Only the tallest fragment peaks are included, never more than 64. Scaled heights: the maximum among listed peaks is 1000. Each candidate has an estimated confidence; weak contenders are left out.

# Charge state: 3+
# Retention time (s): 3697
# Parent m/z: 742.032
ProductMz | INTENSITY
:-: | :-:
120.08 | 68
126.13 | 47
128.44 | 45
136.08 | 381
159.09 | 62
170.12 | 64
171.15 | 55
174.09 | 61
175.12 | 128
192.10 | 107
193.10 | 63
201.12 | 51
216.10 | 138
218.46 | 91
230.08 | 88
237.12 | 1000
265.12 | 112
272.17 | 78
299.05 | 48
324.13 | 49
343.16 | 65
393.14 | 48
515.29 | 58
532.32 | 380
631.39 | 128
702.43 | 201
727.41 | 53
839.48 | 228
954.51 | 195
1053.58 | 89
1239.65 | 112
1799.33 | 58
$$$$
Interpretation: TYNDLSQYWVDHAVPIFR
Match probability: 99%
Mods: none | Elemental formula: C104H146N26O29 | Calculated mass: 2223.0749 Da | Backbone bonds with an ion: 9 of 17 | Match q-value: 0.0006
Identified fragments:
120.08: Imm-F
136.08: Imm-Y
159.09: Imm-W
175.12: y1
201.12: LS internal
216.10: SQ internal
230.08: ND internal
237.12: a2
265.12: b2
324.13: DHA internal
343.16: NDL internal
515.29: y4-17
532.32: y4
631.39: y5
702.43: y6
839.48: y7
954.51: y8
1053.58: y9
1239.65: y10

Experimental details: Conditions of this sample: material: conidial surface peptides (trypsin shaving); medium: potato dextrose agar. The protein sample was treated with trypsin for digestion. The peptides were measured on Q Exactive HF.